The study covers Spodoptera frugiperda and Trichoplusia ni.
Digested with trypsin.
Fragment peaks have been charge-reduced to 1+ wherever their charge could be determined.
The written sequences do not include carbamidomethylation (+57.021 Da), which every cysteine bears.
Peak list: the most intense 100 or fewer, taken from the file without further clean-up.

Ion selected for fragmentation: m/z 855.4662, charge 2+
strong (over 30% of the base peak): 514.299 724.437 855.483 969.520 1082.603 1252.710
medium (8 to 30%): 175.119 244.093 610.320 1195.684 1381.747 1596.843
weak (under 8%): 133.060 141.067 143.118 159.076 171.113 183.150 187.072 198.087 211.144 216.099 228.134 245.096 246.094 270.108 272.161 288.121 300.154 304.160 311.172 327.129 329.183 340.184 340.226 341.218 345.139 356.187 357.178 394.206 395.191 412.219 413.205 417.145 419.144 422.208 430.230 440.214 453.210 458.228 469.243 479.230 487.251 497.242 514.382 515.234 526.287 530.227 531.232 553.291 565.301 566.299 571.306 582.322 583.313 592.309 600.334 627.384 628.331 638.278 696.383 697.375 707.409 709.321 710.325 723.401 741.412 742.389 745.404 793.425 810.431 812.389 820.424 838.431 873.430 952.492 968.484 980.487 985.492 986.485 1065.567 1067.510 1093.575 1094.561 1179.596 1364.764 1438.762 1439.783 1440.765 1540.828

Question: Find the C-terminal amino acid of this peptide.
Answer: Arginine, R.

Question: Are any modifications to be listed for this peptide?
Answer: The answer is no.

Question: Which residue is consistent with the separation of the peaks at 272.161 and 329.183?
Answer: Difference 57.022, in line with glycine (G) (residue mass 57.021).

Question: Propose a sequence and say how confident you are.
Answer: IGTGEGLLNMPLPIER
Probability correct: 0.99

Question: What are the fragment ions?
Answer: 141.067 (internal-GT-H2O), 143.118 (a2), 159.076 (internal-GT), 171.113 (b2), 175.119 (y1), 183.150 (internal-PL-CO), 187.072 (internal-GE), 198.087 (internal-GTG-H2O), 211.144 (internal-PL), 216.099 (internal-GTG), 228.134 (internal-LN), 244.093 (internal-GEG), 245.096 (internal-GEG 13C), 270.108 (internal-TGE-H2O), 272.161 (b3), 288.121 (internal-TGE), 300.154 (internal-EGL), 304.160 (y2), 311.172 (b4-H2O), 329.183 (b4), 341.218 (internal-LLN), 345.139 (internal-GTGE), 357.178 (internal-GEGL), 430.230 (a5), 440.214 (b5-H2O), 458.228 (b5), 514.299 (y4), 600.334 (a7), 610.320 (b7-H2O), 627.384 (y5), 628.331 (b7), 707.409 (y6-NH3), 723.401 (b8-H2O), 724.437 (y6), 741.412 (b8), 838.431 (b9-NH3), 952.492 (y8-NH3), 968.484 (b10-H2O), 969.520 (y8), 1082.603 (y9), 1195.684 (y10), 1252.710 (y11), 1381.747 (y12), 1438.762 (y13), 1596.843 (y15)

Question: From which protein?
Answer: FAD-dependent oxidoreductase domain-containing protein 1 (LOC113501368, A0A7E5WCZ6, Trichoplusia ni), residues 290 to 305.